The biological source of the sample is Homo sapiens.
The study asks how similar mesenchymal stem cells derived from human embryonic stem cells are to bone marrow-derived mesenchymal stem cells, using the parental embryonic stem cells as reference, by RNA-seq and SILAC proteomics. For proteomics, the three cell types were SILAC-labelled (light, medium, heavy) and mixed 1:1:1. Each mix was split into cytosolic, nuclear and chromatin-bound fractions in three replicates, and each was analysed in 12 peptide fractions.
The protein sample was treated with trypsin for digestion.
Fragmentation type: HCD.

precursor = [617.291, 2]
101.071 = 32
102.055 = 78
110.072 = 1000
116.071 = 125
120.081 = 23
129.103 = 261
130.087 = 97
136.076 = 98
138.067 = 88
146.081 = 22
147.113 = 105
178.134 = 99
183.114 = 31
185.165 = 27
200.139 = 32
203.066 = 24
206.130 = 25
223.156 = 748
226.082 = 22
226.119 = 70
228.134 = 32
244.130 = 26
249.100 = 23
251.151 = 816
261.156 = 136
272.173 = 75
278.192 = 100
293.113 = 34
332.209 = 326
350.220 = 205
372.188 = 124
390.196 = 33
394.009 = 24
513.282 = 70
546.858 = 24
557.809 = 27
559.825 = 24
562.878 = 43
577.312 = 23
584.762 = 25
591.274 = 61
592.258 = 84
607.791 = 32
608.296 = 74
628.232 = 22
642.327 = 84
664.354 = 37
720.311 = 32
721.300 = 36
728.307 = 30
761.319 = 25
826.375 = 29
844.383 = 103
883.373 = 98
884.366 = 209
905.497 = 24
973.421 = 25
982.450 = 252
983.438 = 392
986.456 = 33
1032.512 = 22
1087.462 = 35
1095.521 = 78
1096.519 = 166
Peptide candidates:
  HLVYESDQ[Deamidated]NK	secure
Elemental formula: C53H80N14O20
Calculated monoisotopic mass: 1232.5673 Da
Matched intensity: 75%
Bonds covered: 8 of 9
Species: Homo sapiens
Measured neutral mass: 1232.567 Da
Stretches of unproven order: S6-D7
Fragment assignments: imm E = 102.055, imm H = 110.072, y1-18 = 129.103, y1-17 = 130.087, imm Y = 136.076, y1 = 147.113, int SD = 203.066, a2 = 223.156, y2-17 = 244.130, b2 = 251.151, y2 = 261.156, int YE = 293.113, b3-18 = 332.209, b3 = 350.220, y3-18 = 372.188, y3 = 390.196, b4 = 513.282, y5 = 592.258, parent-18(2+) = 608.296, b5 = 642.327, y6 = 721.300, b7-18 = 826.375, b7 = 844.383, y7 = 884.366, b8 = 973.421, y8 = 983.438, b9 = 1087.462, y9 = 1096.519